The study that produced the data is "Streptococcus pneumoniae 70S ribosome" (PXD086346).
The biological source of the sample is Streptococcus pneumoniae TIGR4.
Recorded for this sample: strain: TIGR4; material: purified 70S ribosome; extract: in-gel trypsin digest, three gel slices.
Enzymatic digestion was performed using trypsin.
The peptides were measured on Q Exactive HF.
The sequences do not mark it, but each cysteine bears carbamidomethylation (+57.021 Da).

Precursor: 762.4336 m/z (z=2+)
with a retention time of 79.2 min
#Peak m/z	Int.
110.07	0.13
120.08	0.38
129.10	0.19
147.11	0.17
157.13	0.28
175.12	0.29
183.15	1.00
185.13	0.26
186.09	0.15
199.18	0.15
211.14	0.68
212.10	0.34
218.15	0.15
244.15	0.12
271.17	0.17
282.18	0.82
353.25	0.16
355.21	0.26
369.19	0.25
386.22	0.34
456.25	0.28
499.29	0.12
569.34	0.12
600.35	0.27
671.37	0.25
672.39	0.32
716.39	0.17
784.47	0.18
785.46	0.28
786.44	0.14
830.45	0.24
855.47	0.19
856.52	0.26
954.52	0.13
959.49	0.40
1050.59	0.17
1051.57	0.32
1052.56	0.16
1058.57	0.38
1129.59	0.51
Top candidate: LAPLAVENFLTHAK, 0.99
PTMs: none; Elemental formula: C71H114N18O19; Monoisotopic mass: 1522.8508 Da; Cleavages seen: 11 of 13; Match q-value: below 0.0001; Taxon: Streptococcus pneumoniae; Measured neutral mass: 1522.853 Da
Ions assigned: {"147.11": "y1", "218.15": "y2", "355.21": "y3", "456.25": "y4", "569.34": "y5", "830.45": "y7", "959.49": "y8", "1058.57": "y9", "1129.59": "y10", "185.13": "b2", "282.18": "b3", "129.10": "y1-H2O", "1050.59": "b10-H2O", "1051.57": "b10-NH3", "157.13": "a2", "183.15": "int PL-CO", "211.14": "int PL", "110.07": "Imm-H", "120.08": "Imm-F"}